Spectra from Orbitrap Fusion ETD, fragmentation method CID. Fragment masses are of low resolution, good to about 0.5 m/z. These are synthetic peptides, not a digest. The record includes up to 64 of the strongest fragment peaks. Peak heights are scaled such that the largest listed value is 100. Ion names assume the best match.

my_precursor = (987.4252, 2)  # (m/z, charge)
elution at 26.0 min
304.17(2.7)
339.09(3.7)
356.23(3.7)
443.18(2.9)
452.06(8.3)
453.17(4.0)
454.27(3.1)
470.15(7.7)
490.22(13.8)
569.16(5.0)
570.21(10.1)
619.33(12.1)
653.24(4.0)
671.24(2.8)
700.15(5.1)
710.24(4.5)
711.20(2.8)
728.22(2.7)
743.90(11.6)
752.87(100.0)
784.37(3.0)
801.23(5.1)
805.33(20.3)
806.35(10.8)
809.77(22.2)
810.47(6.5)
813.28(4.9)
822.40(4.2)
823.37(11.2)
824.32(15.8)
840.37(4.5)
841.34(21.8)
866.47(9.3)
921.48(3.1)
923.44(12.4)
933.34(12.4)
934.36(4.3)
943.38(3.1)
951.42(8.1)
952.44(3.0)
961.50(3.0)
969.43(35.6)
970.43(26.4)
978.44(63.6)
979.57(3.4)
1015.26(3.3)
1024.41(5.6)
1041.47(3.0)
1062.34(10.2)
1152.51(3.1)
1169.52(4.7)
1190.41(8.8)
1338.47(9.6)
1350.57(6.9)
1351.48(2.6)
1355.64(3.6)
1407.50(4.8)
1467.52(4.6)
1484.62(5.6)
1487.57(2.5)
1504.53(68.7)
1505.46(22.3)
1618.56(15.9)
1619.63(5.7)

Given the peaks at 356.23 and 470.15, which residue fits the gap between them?
Here the gap is 113.92, a match for asparagine (N) with its residue mass of 114.04.

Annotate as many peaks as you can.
[(304.17, "y2"), (339.09, "b3-NH3"), (356.23, "b3"), (452.06, "b4-H2O"), (470.15, "b4"), (490.22, "y4"), (619.33, "y5"), (743.90, "y12-H2O++"), (752.87, "y12++"), (784.37, "b7"), (805.33, "y6"), (806.35, "y6 13C"), (809.77, "y13++"), (866.47, "y14++"), (923.44, "y15++"), (933.34, "y7"), (934.36, "y7 13C"), (978.44, "precursor-H2O++"), (1024.41, "b9-NH3"), (1041.47, "b9"), (1062.34, "y8"), (1152.51, "b10-NH3"), (1169.52, "b10"), (1190.41, "y9"), (1338.47, "b11-NH3"), (1350.57, "y10"), (1351.48, "y10 13C"), (1355.64, "b11"), (1407.50, "y11"), (1467.52, "b12-NH3"), (1484.62, "b12"), (1487.57, "y12-NH3"), (1504.53, "y12"), (1505.46, "y12 13C"), (1618.56, "y13"), (1619.63, "y13 13C")]

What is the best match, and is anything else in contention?
QNINPGC(cam)QEQWEGEER
Estimated confidence: 99%